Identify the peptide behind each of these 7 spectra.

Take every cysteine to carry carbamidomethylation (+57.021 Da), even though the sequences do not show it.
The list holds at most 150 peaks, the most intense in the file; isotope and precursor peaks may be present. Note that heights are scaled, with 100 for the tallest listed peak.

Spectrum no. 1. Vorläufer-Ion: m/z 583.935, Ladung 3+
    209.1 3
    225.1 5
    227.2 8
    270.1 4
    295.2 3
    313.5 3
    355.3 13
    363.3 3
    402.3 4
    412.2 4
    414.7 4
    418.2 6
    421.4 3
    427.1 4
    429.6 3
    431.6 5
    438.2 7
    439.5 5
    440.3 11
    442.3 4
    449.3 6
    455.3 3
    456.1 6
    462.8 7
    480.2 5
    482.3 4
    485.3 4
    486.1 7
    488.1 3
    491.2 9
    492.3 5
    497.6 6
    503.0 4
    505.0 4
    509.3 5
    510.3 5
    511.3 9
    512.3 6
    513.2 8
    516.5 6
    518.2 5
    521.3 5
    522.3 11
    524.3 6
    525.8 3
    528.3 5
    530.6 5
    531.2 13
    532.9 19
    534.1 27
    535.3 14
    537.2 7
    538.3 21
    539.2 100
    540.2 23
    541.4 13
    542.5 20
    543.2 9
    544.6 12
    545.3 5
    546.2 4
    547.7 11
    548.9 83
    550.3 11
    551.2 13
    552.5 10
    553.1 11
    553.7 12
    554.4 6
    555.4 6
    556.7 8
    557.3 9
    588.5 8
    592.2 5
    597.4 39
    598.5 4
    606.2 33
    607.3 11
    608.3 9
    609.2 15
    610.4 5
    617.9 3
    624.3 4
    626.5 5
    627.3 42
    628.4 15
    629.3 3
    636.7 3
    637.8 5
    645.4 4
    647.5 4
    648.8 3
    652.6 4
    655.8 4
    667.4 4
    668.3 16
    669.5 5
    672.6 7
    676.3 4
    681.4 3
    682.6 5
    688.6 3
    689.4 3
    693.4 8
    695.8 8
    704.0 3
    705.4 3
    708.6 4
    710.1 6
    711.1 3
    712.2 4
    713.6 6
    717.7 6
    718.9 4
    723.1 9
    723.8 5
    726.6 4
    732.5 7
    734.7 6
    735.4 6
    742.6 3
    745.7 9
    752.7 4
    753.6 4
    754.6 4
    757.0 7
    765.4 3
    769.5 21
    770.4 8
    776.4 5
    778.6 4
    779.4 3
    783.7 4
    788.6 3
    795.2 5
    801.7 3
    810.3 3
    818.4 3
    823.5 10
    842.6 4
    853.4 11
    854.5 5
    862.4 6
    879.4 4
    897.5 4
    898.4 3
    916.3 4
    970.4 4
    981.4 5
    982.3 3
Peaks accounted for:
225.1 → b2
442.3 → y3
491.2 → b9++
522.3 → y4-NH3
532.9 → b10-H2O++
539.2 → y4
540.2 → y4 iso1
597.4 → b11-H2O++
606.2 → b11++
609.2 → b6-H2O
610.4 → b6-H2O iso1
627.3 → b6
628.4 → b6 iso1
668.3 → y5
669.5 → y5 iso1
769.5 → y6
770.4 → y6 iso1
853.4 → b8
854.5 → b8 iso1
897.5 → y7
898.4 → y7 iso1
981.4 → b9
982.3 → b9 iso1
Likeliest peptide: SHATTEPEQTEPEQR(+10) 99%
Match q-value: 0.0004

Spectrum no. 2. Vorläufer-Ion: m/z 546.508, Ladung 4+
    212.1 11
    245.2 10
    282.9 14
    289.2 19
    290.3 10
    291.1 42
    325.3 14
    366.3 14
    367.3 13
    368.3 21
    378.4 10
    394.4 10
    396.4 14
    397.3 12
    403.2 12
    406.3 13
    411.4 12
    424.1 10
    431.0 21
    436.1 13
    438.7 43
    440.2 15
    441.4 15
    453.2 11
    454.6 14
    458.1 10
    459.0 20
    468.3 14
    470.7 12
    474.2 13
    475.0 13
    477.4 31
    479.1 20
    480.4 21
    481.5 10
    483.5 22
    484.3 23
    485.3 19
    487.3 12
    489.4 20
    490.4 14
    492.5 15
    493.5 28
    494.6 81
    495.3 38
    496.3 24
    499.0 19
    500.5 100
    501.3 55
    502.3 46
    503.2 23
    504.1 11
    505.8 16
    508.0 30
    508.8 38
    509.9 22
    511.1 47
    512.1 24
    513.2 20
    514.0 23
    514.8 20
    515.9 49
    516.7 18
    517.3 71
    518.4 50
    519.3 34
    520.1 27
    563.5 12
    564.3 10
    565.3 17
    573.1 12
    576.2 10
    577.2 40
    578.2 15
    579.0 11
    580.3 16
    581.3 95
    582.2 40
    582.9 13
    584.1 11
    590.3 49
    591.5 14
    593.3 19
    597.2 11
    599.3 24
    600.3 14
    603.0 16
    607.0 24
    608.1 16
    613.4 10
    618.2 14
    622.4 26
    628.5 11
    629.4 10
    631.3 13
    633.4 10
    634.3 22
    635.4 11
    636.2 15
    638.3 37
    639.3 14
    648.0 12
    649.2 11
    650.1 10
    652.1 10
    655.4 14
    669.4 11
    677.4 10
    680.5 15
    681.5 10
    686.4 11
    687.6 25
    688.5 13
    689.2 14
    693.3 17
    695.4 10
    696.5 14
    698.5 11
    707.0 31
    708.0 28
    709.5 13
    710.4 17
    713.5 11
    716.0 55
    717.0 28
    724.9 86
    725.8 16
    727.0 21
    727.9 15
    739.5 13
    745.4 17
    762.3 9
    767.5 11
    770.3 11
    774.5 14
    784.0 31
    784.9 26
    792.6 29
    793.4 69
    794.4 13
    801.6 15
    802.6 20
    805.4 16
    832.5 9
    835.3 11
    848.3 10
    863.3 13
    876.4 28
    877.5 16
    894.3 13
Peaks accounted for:
289.2 → b2
484.3 → y4
581.3 → y5
582.2 → y5 iso1
590.3 → b10++
638.3 → y6
639.3 → y6 iso1
696.5 → b12++
724.9 → b13++
Likeliest peptide: QCEAHLGHVFPDGPGPNGQR(+10) 99%
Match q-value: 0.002

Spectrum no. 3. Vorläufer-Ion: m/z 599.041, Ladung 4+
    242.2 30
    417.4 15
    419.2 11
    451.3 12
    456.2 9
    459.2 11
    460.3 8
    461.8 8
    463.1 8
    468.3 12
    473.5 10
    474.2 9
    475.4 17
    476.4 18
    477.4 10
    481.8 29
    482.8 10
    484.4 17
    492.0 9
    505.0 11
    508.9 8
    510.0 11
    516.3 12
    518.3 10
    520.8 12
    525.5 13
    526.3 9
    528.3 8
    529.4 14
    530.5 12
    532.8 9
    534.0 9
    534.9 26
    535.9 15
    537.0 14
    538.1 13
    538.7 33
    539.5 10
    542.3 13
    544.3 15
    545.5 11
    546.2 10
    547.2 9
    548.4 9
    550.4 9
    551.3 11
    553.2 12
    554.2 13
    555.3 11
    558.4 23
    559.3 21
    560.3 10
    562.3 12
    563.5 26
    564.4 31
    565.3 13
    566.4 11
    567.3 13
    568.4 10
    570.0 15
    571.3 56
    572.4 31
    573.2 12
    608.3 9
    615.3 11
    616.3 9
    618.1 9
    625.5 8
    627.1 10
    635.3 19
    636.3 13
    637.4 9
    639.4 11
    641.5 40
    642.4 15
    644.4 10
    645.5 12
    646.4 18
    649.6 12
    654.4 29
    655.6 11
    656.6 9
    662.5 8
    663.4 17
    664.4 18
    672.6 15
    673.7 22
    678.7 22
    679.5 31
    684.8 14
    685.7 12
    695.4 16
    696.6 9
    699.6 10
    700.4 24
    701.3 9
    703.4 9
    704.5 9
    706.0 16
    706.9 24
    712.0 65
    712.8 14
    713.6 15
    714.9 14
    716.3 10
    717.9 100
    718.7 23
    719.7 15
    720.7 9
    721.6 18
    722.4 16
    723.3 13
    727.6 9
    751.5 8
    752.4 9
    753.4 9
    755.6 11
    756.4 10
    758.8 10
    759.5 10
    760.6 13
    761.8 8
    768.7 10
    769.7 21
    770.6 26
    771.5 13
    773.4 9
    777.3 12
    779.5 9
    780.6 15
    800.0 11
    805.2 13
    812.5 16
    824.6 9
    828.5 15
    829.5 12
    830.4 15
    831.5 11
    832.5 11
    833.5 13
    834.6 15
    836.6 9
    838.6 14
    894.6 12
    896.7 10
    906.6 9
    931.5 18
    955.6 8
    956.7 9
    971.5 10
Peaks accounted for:
242.2 → y2
456.2 → y4
571.3 → y5
700.4 → y6
701.3 → y6 iso1
717.9 → y19+++
780.6 → y14++
834.6 → b7
Likeliest peptide: EIVEHLLDHGAEVNHEDVDGR(+10) 99%
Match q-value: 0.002

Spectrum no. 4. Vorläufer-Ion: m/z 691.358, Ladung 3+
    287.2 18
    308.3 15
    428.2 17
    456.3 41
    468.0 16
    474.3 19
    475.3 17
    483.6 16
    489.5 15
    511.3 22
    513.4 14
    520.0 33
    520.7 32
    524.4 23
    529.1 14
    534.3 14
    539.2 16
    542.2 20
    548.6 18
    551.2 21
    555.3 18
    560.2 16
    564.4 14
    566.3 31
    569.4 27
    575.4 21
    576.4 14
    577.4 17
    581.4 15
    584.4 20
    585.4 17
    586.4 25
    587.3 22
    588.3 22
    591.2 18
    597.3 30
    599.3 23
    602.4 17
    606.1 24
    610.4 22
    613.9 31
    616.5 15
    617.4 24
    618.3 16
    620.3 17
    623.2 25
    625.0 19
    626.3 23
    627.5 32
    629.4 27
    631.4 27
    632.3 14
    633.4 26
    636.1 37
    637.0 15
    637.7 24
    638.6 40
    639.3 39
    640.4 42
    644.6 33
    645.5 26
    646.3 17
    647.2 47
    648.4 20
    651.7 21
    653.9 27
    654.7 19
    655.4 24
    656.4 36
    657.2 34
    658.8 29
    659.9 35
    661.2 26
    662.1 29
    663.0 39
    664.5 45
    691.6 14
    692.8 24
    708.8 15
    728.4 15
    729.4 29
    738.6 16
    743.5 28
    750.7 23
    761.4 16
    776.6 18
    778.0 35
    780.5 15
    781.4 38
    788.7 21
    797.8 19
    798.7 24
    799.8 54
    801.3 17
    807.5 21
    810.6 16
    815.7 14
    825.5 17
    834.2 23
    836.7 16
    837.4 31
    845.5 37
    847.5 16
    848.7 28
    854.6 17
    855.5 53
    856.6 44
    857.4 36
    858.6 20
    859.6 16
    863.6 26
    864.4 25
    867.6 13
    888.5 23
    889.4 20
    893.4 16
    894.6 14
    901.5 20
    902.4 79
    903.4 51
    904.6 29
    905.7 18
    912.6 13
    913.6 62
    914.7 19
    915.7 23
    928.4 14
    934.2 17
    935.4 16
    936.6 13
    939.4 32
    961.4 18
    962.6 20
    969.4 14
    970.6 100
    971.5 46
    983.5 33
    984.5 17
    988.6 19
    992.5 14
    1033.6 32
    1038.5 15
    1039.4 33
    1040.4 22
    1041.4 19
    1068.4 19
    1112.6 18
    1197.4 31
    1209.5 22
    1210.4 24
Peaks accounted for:
474.3 → y3
743.5 → b14++
799.8 → b15++ or y14++
845.5 → y6
902.4 → y7
903.4 → y7 iso1
913.6 → y16++
970.6 → y17++
1033.6 → b10
1039.4 → y8
1040.4 → y8 iso1
1209.5 → y10
Likeliest peptide: K(+4)NLDSTTVAVHGEEIYCK(+4) 99%
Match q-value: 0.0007

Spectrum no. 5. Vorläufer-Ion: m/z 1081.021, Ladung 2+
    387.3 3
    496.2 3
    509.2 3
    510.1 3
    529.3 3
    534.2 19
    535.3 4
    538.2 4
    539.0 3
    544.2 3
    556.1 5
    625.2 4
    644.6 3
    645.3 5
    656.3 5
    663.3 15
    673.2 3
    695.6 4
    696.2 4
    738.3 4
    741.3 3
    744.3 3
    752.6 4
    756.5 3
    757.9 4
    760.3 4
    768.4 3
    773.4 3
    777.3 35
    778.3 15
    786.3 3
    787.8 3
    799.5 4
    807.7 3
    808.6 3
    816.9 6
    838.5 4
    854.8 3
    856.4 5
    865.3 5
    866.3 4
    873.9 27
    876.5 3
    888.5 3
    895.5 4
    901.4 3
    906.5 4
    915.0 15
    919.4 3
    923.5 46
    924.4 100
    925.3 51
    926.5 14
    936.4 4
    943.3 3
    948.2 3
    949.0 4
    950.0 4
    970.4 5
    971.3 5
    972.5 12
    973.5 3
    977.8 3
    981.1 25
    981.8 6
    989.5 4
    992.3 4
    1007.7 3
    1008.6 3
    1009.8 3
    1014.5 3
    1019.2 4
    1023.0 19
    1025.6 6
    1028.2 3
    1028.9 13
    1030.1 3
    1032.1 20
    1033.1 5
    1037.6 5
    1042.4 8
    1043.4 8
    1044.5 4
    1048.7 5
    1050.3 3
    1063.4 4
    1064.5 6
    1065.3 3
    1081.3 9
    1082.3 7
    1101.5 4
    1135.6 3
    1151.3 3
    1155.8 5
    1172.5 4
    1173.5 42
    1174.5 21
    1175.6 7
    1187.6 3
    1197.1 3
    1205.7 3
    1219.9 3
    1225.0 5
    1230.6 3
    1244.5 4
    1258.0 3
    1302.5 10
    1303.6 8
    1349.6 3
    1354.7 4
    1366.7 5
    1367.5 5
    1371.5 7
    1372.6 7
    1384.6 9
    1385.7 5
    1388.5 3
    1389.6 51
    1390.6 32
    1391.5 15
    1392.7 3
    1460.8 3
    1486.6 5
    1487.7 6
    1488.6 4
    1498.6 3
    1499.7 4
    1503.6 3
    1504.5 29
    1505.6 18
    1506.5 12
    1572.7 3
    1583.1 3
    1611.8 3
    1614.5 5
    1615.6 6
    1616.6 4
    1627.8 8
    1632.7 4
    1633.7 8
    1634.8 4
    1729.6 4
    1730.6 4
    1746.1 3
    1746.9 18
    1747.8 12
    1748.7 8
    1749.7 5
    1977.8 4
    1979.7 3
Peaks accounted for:
387.3 → a4
529.3 → b5
534.2 → y3
535.3 → y3 iso1
663.3 → y4
744.3 → a7
760.3 → y5-NH3
777.3 → y5
778.3 → y5 iso1
873.9 → y13++
923.5 → y14++
924.4 → y6
925.3 → y6 iso1
970.4 → b9-H2O
971.3 → b9-NH3
981.1 → y15++
1042.4 → y7-H2O
1043.4 → y7-NH3
1044.5 → y7-NH3 iso1
1101.5 → b10
1173.5 → y8
1174.5 → y8 iso1
1302.5 → y9
1303.6 → y9 iso1
1366.7 → b12-H2O
1367.5 → b12-NH3
1384.6 → b12
1385.7 → b12 iso1
1389.6 → y10
1390.6 → y10 iso1
1486.6 → y11-H2O
1487.7 → y11-NH3
1488.6 → y11-NH3 iso1
1498.6 → b13
1504.5 → y11
1505.6 → y11 iso1
1627.8 → b14
1632.7 → y12
1746.9 → y13
1747.8 → y13 iso1
Likeliest peptide: SLDVNQDSELK(+8)FNEYWR(+10) 99%
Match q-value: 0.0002

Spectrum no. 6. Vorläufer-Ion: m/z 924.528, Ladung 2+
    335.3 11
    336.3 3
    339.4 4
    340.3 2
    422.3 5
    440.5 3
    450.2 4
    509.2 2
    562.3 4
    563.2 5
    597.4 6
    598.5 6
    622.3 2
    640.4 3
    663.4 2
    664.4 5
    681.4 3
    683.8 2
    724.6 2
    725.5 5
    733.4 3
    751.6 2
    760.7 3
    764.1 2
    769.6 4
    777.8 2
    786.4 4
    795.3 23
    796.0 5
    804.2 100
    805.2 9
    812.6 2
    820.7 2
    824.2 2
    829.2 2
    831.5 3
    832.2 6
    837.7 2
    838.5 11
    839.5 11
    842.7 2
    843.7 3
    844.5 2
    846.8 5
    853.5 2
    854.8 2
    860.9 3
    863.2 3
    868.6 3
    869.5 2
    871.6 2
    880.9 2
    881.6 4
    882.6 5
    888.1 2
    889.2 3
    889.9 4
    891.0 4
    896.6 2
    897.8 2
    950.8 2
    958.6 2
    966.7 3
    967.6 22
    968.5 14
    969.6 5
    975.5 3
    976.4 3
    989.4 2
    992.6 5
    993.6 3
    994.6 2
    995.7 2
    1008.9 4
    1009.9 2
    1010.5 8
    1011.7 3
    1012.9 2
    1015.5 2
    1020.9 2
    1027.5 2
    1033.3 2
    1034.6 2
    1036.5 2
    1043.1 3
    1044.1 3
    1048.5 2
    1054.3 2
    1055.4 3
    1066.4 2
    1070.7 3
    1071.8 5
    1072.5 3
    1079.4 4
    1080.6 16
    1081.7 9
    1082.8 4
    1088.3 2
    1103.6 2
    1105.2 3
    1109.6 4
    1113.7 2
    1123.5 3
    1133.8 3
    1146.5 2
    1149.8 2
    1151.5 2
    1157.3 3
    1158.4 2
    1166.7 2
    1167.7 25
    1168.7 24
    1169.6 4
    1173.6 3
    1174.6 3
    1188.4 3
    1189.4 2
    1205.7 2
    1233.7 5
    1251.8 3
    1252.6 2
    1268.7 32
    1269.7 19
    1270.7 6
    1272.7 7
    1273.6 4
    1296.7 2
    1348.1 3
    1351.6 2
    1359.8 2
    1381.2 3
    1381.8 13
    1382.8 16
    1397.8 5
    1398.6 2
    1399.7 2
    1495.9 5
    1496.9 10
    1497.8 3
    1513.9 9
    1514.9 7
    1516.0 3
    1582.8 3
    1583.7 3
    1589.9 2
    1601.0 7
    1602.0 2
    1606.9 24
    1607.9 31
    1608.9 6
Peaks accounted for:
335.3 → y3
562.3 → b5-H2O
597.4 → y5
663.4 → b6-H2O
664.4 → b6-NH3
681.4 → b6
725.5 → y6
804.2 → y14++
838.5 → y7
881.6 → b8
967.6 → y8
968.5 → y8 iso1
992.6 → b9-H2O
1010.5 → b9
1080.6 → y9
1081.7 → y9 iso1
1167.7 → y10
1233.7 → b11-H2O
1268.7 → y11
1269.7 → y11 iso1
1381.8 → y12
1397.8 → b12-NH3
1398.6 → b12-NH3 iso1
1495.9 → b13-H2O
1496.9 → b13-NH3
1497.8 → b13-NH3 iso1
1513.9 → b13
1514.9 → b13 iso1
1582.8 → b14-H2O
1583.7 → b14-H2O iso1
1601.0 → b14
1602.0 → b14 iso1
1606.9 → y14
Likeliest peptide: QLPQLTSLELQYVSPK(+4) 99%
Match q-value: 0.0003

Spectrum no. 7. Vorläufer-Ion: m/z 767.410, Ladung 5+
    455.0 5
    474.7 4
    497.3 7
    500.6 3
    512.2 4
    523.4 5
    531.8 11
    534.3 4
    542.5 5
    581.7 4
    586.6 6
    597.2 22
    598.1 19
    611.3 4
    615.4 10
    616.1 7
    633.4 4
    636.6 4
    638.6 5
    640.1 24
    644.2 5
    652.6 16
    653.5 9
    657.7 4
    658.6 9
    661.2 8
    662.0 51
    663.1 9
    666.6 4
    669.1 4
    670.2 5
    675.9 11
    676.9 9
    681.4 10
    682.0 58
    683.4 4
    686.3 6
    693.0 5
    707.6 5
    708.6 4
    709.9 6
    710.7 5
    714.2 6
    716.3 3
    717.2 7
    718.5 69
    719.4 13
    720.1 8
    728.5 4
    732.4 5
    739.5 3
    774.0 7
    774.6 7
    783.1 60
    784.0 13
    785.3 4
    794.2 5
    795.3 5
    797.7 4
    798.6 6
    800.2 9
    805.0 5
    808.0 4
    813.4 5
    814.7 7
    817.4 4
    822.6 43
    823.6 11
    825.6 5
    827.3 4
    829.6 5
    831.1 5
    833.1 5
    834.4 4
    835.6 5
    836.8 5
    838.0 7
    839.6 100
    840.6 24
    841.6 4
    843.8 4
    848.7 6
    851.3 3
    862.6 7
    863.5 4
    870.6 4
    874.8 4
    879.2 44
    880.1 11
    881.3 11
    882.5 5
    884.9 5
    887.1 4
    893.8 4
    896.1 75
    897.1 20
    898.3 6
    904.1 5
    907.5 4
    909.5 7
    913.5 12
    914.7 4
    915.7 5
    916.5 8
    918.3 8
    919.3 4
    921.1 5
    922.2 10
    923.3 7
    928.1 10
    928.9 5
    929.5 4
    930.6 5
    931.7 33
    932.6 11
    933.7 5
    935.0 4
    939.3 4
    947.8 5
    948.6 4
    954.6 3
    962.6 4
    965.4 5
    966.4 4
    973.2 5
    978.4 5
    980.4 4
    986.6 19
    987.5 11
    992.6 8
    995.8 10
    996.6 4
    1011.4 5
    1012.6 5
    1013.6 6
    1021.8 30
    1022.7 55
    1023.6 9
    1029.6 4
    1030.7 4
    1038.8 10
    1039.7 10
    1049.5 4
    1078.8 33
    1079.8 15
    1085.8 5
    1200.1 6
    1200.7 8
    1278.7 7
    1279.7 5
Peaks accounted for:
497.3 → y4
531.8 → y9++
615.4 → y5-H2O or b17+++
633.4 → y5
662.0 → y11++
682.0 → b19+++
718.5 → y12++ or a7
783.1 → y13++
822.6 → b15++
839.6 → y14++
879.2 → b16++
896.1 → y15++
913.5 → b17-H2O++
931.7 → y16++
986.6 → b18++ or y17-H2O++
995.8 → y17++
1078.8 → b20++
Likeliest peptide: IVK(+8)PNGEK(+8)PDEFESGISQALLELEMNSDLK(+8)AQLR(+10) 90%
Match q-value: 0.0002

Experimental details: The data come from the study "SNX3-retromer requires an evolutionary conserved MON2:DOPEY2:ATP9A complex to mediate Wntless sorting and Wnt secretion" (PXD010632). The origin of the sample is Homo sapiens. Peptides were generated by digestion with trypsin. Instrument: LTQ Orbitrap Velos (fragmentation by CID). Fragment tolerance: 0.5 m/z.